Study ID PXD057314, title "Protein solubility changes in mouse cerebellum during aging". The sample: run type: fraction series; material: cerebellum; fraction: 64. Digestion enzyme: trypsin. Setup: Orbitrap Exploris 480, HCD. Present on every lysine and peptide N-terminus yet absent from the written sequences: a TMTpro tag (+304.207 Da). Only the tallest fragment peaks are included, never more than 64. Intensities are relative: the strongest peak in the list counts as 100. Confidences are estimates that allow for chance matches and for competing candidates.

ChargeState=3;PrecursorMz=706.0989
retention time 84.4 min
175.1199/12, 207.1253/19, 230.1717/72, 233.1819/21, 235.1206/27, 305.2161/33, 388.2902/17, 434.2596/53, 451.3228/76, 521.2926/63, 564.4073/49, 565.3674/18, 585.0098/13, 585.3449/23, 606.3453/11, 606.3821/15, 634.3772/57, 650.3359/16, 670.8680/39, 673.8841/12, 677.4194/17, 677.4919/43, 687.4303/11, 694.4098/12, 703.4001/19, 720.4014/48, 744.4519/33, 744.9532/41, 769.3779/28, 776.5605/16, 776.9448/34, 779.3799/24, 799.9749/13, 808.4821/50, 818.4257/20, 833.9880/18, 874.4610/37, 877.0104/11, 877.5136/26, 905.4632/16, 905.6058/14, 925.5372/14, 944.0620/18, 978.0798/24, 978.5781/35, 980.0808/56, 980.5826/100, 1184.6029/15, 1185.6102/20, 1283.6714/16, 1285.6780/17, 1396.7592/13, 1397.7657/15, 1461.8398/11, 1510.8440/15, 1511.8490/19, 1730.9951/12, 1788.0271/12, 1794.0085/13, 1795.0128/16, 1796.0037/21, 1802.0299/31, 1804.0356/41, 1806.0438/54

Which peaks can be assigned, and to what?
451.32 [y(1)+ +K] | 564.41 [y(2)+ +L] | 677.49 [y(3)+ +L] | 776.56 [y(4)+ +V] | 905.61 [y(5)+ +E] | 434.26 [b(1)+ +E] | 521.29 [b(2)+ +S] | 650.34 [b(3)+ +E] | 779.38 [b(4)+ +E] | 606.35 [b(5)++ +K] | 670.87 [b(6)++ +E] | 720.40 [b(7)++ +V] | 776.94 [b(8)++ +L] | 305.22 [whole tag]

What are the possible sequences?
ESEEKEVLLK (high)

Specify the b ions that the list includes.
b1, b2, b3, b4, b5, b6, b7 and b8.

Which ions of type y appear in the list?
y1, y2, y3, y4 and y5.